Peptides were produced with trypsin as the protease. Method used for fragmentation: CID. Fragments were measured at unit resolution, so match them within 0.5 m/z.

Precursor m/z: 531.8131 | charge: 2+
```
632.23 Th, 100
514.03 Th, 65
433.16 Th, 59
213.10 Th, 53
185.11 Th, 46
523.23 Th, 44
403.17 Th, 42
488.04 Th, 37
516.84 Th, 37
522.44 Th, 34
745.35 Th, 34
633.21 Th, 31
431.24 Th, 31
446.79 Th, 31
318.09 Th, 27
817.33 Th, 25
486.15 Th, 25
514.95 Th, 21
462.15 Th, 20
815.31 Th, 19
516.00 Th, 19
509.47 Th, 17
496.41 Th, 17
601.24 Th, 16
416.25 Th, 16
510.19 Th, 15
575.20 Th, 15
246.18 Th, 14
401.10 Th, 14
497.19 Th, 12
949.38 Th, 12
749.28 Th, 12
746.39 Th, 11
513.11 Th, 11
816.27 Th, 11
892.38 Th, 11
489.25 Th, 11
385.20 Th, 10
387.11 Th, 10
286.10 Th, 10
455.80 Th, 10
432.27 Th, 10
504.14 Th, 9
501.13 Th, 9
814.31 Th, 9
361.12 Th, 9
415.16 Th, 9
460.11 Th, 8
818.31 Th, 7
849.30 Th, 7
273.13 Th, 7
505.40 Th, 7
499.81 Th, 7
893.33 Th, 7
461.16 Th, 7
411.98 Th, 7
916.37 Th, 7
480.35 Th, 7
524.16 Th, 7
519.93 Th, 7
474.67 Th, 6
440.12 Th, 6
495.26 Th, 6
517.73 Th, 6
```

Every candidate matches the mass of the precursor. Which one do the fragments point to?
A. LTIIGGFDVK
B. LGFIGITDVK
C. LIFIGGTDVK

B = LGFIGITDVK.

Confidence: 99%
Ions assigned:
mz,ion
246.18,y2
318.09,b3
361.12,y3
403.17,a4
431.24,b4
432.27,b4 M+1
446.79,y8²⁺
462.15,y4
488.04,b5
522.44,parent-H2O²⁺
575.20,y5
601.24,b6
632.23,y6
633.21,y6 M+1
745.35,y7
746.39,y7 M+1
817.33,b8
818.31,b8 M+1
892.38,y8
893.33,y8 M+1
916.37,b9
949.38,y9